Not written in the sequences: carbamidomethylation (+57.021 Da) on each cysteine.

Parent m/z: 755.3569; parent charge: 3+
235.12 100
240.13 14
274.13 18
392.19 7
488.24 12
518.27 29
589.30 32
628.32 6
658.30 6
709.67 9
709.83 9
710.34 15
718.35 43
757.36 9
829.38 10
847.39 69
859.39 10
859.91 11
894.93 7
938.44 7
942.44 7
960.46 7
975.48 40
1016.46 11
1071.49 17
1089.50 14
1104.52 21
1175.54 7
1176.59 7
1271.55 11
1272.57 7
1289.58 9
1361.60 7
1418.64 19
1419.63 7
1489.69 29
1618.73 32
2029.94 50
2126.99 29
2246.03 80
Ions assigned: 518.27 = y_5, 589.30 = y_6, 718.35 = y_7, 847.39 = y_8, 975.48 = y_9, 488.24 = y_9 2+, 1104.52 = y_10, 1175.54 = y_11, 1418.64 = y_14, 709.83 = y_14 2+, 1489.69 = y_15, 1618.73 = y_16, 859.39 = y_17 2+, 894.93 = y_18 2+, 938.44 = y_19 2+, 2029.94 = y_21, 2126.99 = y_22, 709.67 = y_22 3+, 235.12 = b_2, 274.13 = b_6 2+, 960.46 = b_11, 1089.50 = b_12, 1289.58 = b_14, 829.38 = y_8-H2O, 628.32 = b_7-H2O, 757.36 = b_8-H2O, 942.44 = b_11-H2O, 1071.49 = b_12-H2O, 1271.55 = b_14-H2O, 710.34 = y_14 2+ isotope
Plausible peptides:
  HPGPSAVEAGGEAEKEEAGAQSR, 0.99
Calculated mass: 2263.0465 Da; Error: +1.0 ppm; Matched intensity: 81%; Bonds covered: 16 of 22; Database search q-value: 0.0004; Observed mass: 2263.049 Da; Stretches of unproven order: G3-P4, G19-R23

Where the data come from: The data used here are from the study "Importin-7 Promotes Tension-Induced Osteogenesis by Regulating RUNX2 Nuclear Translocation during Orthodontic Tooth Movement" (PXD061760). Biological source: Rattus norvegicus. Experimental condition: material: bone marrow mesenchymal stem cells (lysate); pull-down: anti-IPO7 antibody; extract: immunoprecipitate. Digested with trypsin. The peptides were measured on Q Exactive. Fragments with a clear isotope pattern were recalculated as singly charged ions.